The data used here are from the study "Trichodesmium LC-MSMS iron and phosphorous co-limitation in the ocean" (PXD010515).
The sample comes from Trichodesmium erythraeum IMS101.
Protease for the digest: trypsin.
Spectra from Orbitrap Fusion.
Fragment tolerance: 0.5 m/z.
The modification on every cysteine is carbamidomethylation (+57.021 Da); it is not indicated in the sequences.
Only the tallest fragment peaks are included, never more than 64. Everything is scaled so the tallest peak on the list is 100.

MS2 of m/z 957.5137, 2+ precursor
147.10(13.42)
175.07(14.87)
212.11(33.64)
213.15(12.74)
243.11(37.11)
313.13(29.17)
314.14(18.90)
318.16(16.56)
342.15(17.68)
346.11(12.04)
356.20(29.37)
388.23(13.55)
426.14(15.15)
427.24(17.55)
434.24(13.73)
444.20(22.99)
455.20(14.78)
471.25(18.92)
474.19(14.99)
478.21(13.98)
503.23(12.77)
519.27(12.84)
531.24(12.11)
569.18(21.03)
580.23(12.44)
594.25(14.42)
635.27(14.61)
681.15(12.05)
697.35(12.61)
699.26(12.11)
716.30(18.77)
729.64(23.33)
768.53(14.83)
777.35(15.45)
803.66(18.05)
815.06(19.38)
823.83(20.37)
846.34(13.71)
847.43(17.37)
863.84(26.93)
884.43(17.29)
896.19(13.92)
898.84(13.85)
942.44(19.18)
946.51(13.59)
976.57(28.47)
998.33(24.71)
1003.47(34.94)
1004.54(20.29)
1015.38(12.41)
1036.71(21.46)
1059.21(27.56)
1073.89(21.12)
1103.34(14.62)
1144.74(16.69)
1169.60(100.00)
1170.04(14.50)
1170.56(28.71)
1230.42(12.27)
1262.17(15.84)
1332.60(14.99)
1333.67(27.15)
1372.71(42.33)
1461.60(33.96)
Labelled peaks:
m/z 147.10: y1
m/z 388.23: y4
m/z 847.43: y9
m/z 946.51: y10
m/z 1003.47: y11
m/z 1004.54: y11 isotope
Top candidate: VMPNTPATVGVGMSAIALGK
Estimated confidence: strong, 90%
Mods: none
Mass error: +0.7 ppm
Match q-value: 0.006
Species: Trichodesmium erythraeum
Observed mass: 1913.013 Da
Order not fixed by the main ion series: V1-V9, G12-I16, A17-G19